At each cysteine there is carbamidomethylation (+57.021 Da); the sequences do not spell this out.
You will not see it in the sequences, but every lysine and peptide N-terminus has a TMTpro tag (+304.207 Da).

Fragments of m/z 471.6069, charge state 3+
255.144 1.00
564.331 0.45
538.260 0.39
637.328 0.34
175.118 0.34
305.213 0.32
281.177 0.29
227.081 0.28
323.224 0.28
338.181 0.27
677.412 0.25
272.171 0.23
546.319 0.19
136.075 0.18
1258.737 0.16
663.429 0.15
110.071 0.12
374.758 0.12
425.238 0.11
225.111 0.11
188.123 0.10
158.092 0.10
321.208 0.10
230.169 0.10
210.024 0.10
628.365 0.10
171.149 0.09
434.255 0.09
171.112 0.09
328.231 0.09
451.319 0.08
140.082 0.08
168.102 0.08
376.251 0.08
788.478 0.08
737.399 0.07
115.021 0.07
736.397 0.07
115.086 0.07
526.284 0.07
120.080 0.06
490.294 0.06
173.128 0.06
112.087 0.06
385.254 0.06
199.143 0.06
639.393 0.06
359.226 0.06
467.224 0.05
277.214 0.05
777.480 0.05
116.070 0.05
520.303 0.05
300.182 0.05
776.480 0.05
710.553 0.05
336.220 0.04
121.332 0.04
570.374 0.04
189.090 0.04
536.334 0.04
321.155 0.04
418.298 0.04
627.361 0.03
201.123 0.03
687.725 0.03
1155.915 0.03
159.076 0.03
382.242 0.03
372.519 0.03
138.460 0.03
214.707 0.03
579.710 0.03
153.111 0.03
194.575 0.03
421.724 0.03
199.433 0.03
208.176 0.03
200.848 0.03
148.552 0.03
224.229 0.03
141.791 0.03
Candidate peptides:
#1 ASTIVVAEYR [near certain]
Calculated monoisotopic mass: 1411.7996 Da | Error: -0.5 ppm | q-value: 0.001 | Order not fixed by the main ion series: S2-T3
Peak assignments: imm. R-NH3 (112.087), imm. Y (136.075), y(1)-NH3 (158.092), y(1) (175.118), y(3)-H2O(2+) (225.111), intact tag (305.213), y(2)-NH3 (321.155), y(2) (338.181), b(1) (376.251), y(3) (467.224), a(3) (536.334), y(4) (538.260), b(3)-H2O (546.319), b(3) (564.331), y(5) (637.328), b(4) (677.412), y(6) (736.397), b(5) (776.480)

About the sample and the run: Peptides were generated by digestion with trypsin. Instrument: Orbitrap Exploris 480. Multiply charged fragments may be listed at their singly charged m/z, since the data were charge-deconvoluted.